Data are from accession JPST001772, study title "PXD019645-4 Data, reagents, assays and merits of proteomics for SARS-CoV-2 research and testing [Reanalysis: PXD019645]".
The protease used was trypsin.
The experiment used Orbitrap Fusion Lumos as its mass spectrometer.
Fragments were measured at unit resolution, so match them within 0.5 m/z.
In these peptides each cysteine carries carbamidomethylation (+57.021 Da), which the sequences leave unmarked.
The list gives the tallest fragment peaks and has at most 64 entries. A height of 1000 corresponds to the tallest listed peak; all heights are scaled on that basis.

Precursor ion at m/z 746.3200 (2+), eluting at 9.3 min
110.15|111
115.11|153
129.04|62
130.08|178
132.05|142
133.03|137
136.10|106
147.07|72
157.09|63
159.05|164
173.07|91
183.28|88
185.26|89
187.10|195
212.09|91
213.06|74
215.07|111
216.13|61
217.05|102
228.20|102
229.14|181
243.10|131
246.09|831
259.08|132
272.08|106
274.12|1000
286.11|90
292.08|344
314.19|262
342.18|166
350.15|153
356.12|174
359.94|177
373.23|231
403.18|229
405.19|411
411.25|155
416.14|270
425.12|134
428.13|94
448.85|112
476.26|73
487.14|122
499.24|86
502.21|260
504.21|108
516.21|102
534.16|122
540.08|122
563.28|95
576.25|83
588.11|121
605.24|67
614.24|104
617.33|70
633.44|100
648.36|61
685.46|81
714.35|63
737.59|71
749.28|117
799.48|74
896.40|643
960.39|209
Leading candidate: SWEEPNWM(ox)GSPR (99%)
Monoisotopic mass: 1490.6249 Da
Error: +0.4 ppm
Intensity explained: 32%
Measured neutral mass: 1490.625 Da
Residues the ladder does not order: S1-W2, P5-N6, G9-S10, P11-R12
Identified fragments:
y1-H2O 157.09
imm W 159.05
a2 246.09
y2 272.08
b2 274.12
y3-NH3 342.18
b3 403.18
y4 416.14
a4 504.21
y5 563.28
y6 749.28
y8 960.39